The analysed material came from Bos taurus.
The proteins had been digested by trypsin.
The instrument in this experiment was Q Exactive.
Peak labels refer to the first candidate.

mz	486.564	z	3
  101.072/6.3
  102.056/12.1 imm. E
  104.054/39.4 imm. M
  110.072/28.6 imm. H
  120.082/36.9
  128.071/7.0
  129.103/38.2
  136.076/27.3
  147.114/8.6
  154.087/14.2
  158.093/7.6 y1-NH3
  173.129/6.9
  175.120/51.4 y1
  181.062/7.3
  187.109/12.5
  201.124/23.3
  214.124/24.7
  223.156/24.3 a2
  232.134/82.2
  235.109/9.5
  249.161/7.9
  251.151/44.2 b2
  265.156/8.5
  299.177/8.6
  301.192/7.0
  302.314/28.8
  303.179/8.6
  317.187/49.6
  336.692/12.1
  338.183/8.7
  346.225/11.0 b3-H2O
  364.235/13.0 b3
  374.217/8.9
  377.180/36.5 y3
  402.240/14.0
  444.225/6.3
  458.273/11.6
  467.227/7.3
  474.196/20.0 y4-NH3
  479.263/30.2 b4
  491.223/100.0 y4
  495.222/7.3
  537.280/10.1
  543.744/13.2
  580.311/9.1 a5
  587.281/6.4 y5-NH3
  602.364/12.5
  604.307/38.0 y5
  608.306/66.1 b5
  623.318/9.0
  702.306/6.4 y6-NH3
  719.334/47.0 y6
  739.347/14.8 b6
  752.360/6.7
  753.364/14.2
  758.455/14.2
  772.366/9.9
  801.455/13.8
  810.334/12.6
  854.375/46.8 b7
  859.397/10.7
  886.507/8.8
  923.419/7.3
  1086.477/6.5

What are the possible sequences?
HLIDEMDLNSDR - 99%

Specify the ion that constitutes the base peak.
The ion observed at m/z 491.223 is y4. It represents the last 4 residues (NSDR), charge 1+.

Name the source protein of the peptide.
Reticulocalbin-2 (RCN2, Q0VCQ9), residues 270 to 281.